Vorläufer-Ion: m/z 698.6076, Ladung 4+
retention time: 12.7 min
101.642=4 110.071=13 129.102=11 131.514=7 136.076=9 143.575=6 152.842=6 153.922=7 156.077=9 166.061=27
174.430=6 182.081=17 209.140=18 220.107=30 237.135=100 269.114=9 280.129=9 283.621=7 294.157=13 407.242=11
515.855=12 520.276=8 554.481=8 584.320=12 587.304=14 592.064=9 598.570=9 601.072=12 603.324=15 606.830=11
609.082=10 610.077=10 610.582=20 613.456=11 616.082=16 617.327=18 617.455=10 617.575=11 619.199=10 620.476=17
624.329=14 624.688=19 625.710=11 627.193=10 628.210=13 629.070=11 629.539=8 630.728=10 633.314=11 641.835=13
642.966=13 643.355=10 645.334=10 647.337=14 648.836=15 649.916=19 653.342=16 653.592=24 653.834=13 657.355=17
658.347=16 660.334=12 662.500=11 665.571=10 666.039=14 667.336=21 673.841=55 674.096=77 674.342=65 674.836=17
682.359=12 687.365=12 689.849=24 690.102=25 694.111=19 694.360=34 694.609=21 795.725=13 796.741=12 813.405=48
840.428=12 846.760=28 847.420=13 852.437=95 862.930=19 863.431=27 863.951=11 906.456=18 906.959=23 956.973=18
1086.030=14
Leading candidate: VHGLSKEQTSVSGAQKGRKQGGSQSSY (strong)
Chemical formula: C115H191N39O42
Monoisotopic mass: 2790.4009 Da
Precursor mass error: +0.1 ppm
Matched intensity: 47%
Bonds covered: 11 of 26
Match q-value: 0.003
Protein: Semenogelin-1 (SEMG1, P04279)
Protein positions: 168-194
Observed mass: 2790.401 Da
Order taken from the database: S5-Q8, S12-Q15, K16-S25
Annotated peaks:
m/z 110.071: imm H
m/z 136.076: imm Y
m/z 182.081: y1
m/z 209.140: a2
m/z 237.135: b2
m/z 269.114: y2
m/z 294.157: b3
m/z 407.242: b4
m/z 633.314: y12-NH3^2
m/z 641.835: y12^2
m/z 647.337: b13-NH3^2
m/z 673.841: y26^4
m/z 674.096: y26^4 M+1
m/z 674.342: y26^4 M+2
m/z 682.359: b14-H2O^2
m/z 694.111: precursor-H2O^4
m/z 694.360: precursor-NH3^4
m/z 694.609: precursor-NH3^4 M+1
m/z 795.725: y23^3
m/z 813.405: y16^2
m/z 852.437: y25^3
m/z 862.930: y17^2
m/z 863.431: y17^2 M+1
m/z 906.456: y18^2
m/z 906.959: y18^2 M+1
m/z 956.973: y19^2

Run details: The sample under study is from Homo sapiens. Sample conditions: material: sperm; extract: acid-extracted protamines, gel bands of protamine 1 and 2. Proteins were subjected to digestion with chymotrypsin. Data were collected on Orbitrap Fusion Lumos.